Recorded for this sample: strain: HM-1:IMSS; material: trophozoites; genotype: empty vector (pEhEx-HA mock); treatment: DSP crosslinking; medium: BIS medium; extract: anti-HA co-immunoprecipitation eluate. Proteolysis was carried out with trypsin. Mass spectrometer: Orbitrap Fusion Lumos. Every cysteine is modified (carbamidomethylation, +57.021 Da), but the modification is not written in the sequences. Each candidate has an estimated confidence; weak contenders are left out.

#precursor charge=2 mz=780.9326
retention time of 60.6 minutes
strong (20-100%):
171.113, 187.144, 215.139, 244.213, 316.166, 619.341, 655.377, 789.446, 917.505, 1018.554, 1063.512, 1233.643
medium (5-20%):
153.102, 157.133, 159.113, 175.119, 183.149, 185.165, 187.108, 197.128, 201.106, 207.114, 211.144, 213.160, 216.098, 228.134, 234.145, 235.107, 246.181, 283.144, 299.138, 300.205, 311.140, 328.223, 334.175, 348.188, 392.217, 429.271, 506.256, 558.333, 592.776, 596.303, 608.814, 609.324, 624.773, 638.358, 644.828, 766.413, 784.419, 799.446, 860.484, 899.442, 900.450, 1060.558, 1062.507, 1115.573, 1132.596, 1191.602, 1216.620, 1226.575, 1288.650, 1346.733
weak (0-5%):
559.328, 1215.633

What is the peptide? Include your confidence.
TLITNTGAGILNSASK, probability 99%

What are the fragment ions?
{"internal-GI": 171.113, "a2": 187.144, "b2-H2O": 197.128, "b2": 215.139, "internal-TN": 216.098, "internal-LN": 228.134, "y2": 234.145, "b3": 328.223, "y4": 392.217, "b4": 429.271, "y5": 506.256, "y13-NH3++": 608.814, "y6": 619.341, "y8": 789.446, "y9": 860.484, "y10": 917.505, "y11": 1018.554, "y12-NH3": 1115.573, "y12": 1132.596, "y13-H2O": 1215.633, "y13-NH3": 1216.620, "y13": 1233.643, "y14": 1346.733}
Probable second peptide in the scan: VSFYYDEPPINSK (2+, m/z 779.87): b2 187.108, b3 334.175, y3 348.188, y6 655.377, y7 784.419, y8 899.442, y9 1062.507